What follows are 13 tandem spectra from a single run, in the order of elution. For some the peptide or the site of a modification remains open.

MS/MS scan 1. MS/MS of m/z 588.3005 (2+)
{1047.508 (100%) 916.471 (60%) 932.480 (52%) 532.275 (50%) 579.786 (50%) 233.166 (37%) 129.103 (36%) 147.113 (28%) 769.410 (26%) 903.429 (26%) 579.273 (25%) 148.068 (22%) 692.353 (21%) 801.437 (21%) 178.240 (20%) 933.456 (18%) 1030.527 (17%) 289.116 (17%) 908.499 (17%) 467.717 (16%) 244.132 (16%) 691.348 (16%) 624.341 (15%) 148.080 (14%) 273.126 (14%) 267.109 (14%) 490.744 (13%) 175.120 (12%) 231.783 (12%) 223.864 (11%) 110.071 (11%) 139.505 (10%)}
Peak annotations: y1 at 147.113, y7 at 769.410, y8 at 932.480, y9 at 1047.508, b2 at 244.132, y1-H2O at 129.103, p-NH3 2+ at 579.786
Proposed peptide: KDYTTSYGLK, strong
Precursor error: -0.5 ppm
Matched intensity: 38%
From protein: Laminin-like protein epi-1 (epi-1, Q21313)
Residues: 1668-1677
Order taken from the database: T4-L9

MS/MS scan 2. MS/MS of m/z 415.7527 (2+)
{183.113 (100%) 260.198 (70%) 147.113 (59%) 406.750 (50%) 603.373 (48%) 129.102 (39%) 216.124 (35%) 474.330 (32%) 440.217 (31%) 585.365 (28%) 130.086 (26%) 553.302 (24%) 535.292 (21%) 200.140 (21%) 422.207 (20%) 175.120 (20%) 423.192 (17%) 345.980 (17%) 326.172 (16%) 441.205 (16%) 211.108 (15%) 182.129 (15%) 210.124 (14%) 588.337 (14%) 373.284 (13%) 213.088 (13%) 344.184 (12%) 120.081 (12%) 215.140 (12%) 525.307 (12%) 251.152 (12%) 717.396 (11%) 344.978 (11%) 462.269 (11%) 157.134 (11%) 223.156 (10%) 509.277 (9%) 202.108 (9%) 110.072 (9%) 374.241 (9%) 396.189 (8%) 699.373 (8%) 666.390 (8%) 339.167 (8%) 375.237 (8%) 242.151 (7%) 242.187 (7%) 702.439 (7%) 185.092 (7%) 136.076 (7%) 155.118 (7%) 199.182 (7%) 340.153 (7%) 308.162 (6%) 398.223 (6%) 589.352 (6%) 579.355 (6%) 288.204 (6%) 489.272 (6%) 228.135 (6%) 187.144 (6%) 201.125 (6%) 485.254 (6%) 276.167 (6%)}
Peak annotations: y1 at 147.113, y2 at 260.198, y3 at 373.284, y4 at 474.330, y5 at 603.373, y6 at 702.439, b2 at 228.135, y1-H2O at 129.102, y1-NH3 at 130.086, y2-H2O at 242.187, y5-H2O at 585.365, b2-H2O at 210.124, b2-NH3 at 211.108, b3-H2O at 339.167, b3-NH3 at 340.153, b4-H2O at 440.217, b5-H2O at 553.302, b6-H2O at 666.390, a2 at 200.140, p-H2O 2+ at 406.750, internal TI-CO at 187.144, internal TI at 215.140, internal ETI-H2O at 326.172, internal ETI at 344.184
Proposed peptide: QVETILK, strong
Precursor error: -0.1 ppm
Matched intensity: 52%
From protein: Aldehyde dehydrogenase domain-containing protein (alh-1, Q20780)
Residues: 359-365
Order taken from the database: none

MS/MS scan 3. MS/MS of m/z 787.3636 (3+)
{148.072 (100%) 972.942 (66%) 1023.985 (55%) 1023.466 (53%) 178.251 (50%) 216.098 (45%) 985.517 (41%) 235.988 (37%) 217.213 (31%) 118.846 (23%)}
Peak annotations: y9 at 985.517, y17 2+ at 972.942, y18 2+ at 1023.466, b2 at 216.098
Proposed peptide: SQVTGPNC(+57.02)DQC(+57.02)KPGAFHLSEK, weak

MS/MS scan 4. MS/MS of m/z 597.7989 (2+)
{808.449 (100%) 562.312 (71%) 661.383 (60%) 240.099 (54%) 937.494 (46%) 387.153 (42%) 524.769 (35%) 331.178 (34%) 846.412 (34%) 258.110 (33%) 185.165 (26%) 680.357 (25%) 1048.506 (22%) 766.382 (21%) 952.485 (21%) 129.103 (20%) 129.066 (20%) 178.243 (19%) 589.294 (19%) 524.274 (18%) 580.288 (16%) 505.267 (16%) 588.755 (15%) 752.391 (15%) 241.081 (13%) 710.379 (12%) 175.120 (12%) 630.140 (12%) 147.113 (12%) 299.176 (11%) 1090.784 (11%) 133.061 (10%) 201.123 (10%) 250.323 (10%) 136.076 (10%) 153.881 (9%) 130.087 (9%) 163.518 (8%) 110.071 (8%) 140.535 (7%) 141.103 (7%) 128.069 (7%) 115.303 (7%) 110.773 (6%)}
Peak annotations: no assignments
Proposed peptide: unknown

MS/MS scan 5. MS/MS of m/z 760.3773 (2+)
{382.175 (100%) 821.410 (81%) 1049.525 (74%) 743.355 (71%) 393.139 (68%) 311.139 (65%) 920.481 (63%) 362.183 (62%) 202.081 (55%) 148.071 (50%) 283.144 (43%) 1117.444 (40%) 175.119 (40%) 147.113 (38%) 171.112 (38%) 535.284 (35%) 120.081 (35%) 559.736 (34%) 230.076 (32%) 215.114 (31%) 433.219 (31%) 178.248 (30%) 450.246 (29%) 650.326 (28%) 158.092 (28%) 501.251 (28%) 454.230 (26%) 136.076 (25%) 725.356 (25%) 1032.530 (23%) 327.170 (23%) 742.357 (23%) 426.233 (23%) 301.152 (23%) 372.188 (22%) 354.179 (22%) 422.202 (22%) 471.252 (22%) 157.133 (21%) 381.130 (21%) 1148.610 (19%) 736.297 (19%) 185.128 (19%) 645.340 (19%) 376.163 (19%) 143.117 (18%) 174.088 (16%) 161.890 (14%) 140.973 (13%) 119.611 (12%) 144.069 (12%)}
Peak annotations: no assignments
Proposed peptide: unassigned

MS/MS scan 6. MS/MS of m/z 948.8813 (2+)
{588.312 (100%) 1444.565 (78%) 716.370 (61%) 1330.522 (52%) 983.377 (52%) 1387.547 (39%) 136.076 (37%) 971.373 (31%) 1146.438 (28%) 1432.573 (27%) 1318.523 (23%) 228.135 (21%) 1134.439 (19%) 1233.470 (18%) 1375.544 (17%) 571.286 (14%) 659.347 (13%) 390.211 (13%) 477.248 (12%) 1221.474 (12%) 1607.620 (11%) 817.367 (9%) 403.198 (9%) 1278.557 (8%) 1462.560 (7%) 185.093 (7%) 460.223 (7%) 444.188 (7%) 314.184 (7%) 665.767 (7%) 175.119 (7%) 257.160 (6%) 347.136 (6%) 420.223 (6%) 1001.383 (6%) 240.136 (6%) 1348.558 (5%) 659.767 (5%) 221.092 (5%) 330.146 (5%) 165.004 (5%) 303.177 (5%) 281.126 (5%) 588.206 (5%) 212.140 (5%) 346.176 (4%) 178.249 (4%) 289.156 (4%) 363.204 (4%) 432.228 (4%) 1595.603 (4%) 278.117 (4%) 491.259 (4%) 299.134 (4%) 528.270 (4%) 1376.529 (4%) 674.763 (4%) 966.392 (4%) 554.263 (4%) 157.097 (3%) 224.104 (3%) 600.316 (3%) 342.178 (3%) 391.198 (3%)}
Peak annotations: no assignments
Proposed peptide: no confident match

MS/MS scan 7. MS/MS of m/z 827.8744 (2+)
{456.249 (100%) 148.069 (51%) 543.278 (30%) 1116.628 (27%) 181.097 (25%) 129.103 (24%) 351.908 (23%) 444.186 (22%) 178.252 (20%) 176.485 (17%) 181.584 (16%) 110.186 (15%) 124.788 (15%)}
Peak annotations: y4 at 456.249, y5 at 543.278, y1-H2O at 129.103, b2-CH4SO at 181.097
Proposed peptide: M(+15.99)PTATSFSSWSPPDK, weak

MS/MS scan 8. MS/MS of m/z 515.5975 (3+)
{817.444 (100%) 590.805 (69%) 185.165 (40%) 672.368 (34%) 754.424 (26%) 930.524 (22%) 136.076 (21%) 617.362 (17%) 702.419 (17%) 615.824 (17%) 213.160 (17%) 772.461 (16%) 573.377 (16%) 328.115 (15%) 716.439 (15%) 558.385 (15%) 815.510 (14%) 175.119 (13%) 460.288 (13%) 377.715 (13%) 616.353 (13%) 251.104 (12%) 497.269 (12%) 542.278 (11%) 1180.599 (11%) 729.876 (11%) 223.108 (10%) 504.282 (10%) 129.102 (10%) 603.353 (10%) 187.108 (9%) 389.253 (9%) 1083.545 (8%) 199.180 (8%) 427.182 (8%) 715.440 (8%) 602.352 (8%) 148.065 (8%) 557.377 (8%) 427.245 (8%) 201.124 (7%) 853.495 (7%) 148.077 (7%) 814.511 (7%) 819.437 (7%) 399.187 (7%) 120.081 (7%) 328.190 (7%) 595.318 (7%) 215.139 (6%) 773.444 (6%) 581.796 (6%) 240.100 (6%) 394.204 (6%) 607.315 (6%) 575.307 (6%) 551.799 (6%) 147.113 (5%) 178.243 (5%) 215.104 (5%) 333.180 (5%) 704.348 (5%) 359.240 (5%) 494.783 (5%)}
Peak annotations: no assignments
Proposed peptide: unassigned
Seems to contain ions of: YSIPDDVHLDTIR, charge 3, m/z 515.26; its peaks: y1 at 175.119, b2 at 251.104, y3 at 389.253, y5 at 617.362, y6 at 754.424, y9 at 1083.545, y10 at 1180.599

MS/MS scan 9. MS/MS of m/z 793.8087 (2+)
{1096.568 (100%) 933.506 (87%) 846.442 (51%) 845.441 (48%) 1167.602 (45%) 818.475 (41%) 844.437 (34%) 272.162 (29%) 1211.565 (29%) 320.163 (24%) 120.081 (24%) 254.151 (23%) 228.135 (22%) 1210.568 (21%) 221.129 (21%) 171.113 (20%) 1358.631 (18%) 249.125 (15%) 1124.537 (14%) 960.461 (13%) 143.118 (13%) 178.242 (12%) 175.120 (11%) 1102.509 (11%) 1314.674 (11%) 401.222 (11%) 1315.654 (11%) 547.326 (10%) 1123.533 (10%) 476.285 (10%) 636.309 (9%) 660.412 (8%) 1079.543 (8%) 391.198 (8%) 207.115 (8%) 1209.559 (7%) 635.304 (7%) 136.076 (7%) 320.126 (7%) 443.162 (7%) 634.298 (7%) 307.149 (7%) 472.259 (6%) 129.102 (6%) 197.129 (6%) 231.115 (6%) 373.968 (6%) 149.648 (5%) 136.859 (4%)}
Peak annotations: no assignments
Proposed peptide: unidentified

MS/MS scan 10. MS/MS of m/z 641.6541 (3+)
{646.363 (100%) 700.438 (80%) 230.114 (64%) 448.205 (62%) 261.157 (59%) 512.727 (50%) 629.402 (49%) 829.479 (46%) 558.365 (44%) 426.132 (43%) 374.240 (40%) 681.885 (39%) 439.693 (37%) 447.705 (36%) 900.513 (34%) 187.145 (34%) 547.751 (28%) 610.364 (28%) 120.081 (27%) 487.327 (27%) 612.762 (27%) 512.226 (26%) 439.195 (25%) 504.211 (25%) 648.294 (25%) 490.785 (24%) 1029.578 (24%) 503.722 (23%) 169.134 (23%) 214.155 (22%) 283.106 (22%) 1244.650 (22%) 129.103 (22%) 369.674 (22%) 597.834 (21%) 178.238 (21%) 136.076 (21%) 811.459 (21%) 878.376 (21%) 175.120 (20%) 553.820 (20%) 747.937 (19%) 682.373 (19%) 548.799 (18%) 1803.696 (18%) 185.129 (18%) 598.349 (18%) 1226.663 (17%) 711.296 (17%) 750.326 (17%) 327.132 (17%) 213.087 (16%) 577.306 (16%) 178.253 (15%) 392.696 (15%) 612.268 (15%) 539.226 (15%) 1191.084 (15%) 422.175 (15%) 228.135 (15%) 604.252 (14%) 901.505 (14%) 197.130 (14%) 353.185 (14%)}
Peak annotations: no assignments
Proposed peptide: not identified

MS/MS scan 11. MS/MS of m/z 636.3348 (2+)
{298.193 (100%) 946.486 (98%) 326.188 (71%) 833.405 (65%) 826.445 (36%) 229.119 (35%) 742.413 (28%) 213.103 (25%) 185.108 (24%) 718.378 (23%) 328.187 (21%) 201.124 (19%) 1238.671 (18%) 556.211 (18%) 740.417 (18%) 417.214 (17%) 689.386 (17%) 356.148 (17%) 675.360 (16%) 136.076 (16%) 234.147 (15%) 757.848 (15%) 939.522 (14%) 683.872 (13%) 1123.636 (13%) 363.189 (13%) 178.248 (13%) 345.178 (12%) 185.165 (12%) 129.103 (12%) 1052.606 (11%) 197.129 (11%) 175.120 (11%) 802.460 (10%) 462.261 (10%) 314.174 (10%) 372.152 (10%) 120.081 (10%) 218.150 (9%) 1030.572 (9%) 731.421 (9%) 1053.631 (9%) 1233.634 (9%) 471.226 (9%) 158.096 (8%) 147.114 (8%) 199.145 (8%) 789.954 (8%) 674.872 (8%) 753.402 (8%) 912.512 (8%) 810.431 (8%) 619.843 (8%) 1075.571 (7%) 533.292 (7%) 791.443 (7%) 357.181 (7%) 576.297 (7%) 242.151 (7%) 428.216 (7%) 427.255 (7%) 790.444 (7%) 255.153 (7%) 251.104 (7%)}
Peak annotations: no assignments
Proposed peptide: unknown
Seems to contain ions of: IDVVIQDALIHLQETAK, charge 3, m/z 636.03; its peaks: y1 at 147.114, y2 at 218.150, b2 at 229.119, b3 at 328.187, b4 at 427.255, y5 at 576.297, y6 at 689.386, y7 at 826.445, y8 at 939.522, y9 at 1052.606, y11 at 1238.671

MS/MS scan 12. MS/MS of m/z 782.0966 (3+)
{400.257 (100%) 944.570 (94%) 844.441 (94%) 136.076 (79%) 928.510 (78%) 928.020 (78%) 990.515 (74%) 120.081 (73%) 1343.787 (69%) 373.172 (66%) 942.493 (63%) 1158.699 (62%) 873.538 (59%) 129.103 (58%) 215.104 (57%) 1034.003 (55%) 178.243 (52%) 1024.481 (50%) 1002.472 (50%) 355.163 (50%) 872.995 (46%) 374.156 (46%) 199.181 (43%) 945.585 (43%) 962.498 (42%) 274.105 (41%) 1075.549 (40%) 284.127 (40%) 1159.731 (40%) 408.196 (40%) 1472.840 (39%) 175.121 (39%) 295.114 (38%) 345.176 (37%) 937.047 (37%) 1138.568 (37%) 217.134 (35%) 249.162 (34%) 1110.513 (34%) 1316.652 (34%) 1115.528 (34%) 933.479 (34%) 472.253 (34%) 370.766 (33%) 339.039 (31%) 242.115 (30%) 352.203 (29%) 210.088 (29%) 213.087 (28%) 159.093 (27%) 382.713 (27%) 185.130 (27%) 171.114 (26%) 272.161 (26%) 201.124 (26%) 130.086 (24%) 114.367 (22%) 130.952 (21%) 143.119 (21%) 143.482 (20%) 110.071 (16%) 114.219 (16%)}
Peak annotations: no assignments
Proposed peptide: none found

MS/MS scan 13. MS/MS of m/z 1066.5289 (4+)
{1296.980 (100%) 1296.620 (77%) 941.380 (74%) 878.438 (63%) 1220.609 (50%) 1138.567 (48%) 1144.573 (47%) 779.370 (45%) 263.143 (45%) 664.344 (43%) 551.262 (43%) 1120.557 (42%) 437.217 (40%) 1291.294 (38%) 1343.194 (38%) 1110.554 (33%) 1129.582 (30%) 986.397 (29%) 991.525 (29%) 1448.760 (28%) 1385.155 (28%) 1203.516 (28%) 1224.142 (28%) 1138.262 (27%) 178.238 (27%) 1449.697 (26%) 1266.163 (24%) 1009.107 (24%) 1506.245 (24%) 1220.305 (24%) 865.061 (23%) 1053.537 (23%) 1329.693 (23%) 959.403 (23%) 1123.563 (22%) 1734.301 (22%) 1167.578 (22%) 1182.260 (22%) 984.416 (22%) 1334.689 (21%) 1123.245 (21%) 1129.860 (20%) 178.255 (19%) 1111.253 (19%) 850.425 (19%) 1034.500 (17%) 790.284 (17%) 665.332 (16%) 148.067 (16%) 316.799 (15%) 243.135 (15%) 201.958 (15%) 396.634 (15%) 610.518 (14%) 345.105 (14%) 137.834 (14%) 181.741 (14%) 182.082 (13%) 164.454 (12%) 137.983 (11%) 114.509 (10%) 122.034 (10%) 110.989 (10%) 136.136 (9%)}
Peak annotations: no assignments
Proposed peptide: no reliable match

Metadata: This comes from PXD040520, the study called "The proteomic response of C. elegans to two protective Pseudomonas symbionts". Sample: Caenorhabditis elegans. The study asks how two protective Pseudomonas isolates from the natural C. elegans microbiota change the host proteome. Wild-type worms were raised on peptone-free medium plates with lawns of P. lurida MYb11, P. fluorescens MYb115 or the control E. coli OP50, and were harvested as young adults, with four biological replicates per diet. Recorded for this sample: material: whole body; genotype: wild type; treatment: Escherichia coli OP50 (control); time: 12 h post L4 (young adult); medium: peptone-free medium plates. Digestion of the proteins employed trypsin. Acquisition details: instrument Orbitrap Fusion Lumos, fragmentation HCD.